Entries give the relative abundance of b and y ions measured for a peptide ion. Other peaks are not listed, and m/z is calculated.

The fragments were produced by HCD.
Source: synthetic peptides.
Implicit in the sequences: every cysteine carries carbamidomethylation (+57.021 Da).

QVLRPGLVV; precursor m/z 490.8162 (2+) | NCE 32
118.086  44% y1
217.155  29% y2
228.134  8% b2
382.742  3% b7(2+)
432.277  12% b8(2+)
484.313  11% y5
497.319  8% b4
640.414  16% y6
651.394  6% b6
753.498  100% y7
764.478  49% b7
852.567  15% y8
863.546  17% b8

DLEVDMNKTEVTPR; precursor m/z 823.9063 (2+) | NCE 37
175.119  13% y1
229.118  100% b2
272.172  28% y2
358.161  69% b3
373.219  23% y3
415.740  4% y7(2+)
457.229  8% b4
472.288  24% y4
472.762  5% y8(2+)
538.282  8% y9(2+)
572.256  8% b5
595.795  10% y10(2+)
601.330  26% y5
645.330  12% y11(2+)
702.378  67% y6
709.851  6% y12(2+)
766.393  2% y13(2+)
830.473  35% y7
944.516  49% y8
1046.482  2% b9
1075.556  44% y9
1175.525  2% b10
1190.583  71% y10
1289.652  27% y11
1418.694  11% y12

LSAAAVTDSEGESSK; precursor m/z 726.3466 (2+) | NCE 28
147.113  2% y1
201.123  11% b2
234.145  2% y2
272.160  14% b3
321.177  8% y3
343.198  18% b4
414.235  22% b5
450.219  2% y4
507.241  9% y5
513.303  11% b6
519.733  1% y10(2+)
555.251  2% y11(2+)
590.770  1% y12(2+)
614.351  2% b7
626.289  2% y13(2+)
636.284  4% y6
723.316  13% y7
729.378  2% b8
838.342  27% y8
939.390  100% y9
1038.459  64% y10
1109.496  46% y11
1180.533  19% y12
1251.570  12% y13
1338.602  6% y14

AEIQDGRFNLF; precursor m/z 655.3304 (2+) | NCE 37
166.086  26% y1
201.087  100% b2
279.170  8% y2
314.171  9% b3
393.213  2% y3
696.383  4% y5
753.404  75% y6
770.379  11% b7
868.431  78% y7
996.490  82% y8
1031.490  32% b9
1109.574  41% y9
1144.575  3% b10

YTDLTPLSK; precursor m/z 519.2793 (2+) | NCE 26
147.113  2% y1
234.145  5% y2
265.118  29% b2
347.229  1% y3
380.145  10% b3
437.748  2% y8(2+)
444.282  28% y4
493.229  2% b4
545.329  21% y5
594.277  2% b5
658.413  17% y6
773.440  100% y7
874.488  43% y8

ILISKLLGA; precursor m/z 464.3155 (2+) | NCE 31
147.076  10% y2
227.175  93% b2
260.160  3% y3
340.259  3% b3
351.231  4% y7(2+)
373.245  5% y4
407.773  1% y8(2+)
427.292  3% b4
501.340  19% y5
555.386  73% b5
588.372  73% y6
668.471  22% b6
701.456  100% y7
781.555  2% b7
814.540  22% y8

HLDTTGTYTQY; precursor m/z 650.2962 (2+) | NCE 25
182.081  76% y1
251.150  13% b2
310.140  26% y2
363.674  12% b7(2+)
366.177  7% b3
411.187  19% y3
445.206  10% b8(2+)
467.225  9% b4
495.730  31% b9(2+)
568.273  13% b5
625.294  18% b6
726.342  69% b7
889.405  100% b8
990.453  59% b9
1118.511  43% b10